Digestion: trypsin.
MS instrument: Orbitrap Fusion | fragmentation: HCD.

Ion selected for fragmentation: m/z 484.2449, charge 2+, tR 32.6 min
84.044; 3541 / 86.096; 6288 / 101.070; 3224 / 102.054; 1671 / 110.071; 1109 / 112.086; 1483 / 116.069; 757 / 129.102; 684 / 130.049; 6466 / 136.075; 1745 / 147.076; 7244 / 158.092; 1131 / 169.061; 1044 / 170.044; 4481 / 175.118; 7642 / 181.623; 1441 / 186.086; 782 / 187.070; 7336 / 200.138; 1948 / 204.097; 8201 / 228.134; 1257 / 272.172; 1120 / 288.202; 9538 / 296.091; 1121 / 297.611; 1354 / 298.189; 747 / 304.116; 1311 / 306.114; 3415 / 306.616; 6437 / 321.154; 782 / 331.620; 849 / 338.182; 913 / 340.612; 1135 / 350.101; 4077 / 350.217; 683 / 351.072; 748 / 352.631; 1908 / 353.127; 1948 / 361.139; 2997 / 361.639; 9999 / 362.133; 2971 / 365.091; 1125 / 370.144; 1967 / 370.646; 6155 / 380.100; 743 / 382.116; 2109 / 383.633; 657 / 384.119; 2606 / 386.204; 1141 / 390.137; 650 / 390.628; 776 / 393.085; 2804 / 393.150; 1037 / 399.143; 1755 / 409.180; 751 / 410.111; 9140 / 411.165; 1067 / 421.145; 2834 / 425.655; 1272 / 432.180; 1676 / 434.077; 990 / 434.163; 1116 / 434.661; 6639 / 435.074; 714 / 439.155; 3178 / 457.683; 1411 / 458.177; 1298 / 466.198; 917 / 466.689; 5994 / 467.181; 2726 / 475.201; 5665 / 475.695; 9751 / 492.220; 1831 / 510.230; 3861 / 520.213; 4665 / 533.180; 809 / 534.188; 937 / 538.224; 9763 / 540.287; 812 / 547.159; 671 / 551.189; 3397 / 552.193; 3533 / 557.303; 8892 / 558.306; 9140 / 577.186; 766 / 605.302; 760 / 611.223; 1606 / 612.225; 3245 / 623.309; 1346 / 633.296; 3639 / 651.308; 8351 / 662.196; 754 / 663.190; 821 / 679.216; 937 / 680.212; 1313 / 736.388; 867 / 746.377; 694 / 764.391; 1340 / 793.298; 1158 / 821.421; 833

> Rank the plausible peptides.
EGDHVIIGQ (confidence 99%)

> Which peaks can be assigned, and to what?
{"immonium E-H2O": 84.044, "immonium L/I": 86.096, "immonium Q": 101.070, "a1": 102.054, "immonium H": 110.071, "y1-NH3": 130.049, "y1": 147.076, "b2-H2O": 169.061, "y2-H2O": 186.086, "b2": 187.070, "y2": 204.097, "int(HVI)": 350.217, "int(GDHV)": 409.180, "b4-H2O": 421.145, "b4": 439.155, "a5": 510.230, "b5-H2O": 520.213, "b5": 538.224, "a6": 623.309, "b6-H2O": 633.296, "b6": 651.308, "b7-H2O": 746.377, "b7": 764.391}

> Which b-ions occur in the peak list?
b2, b4, b5, b6 and b7.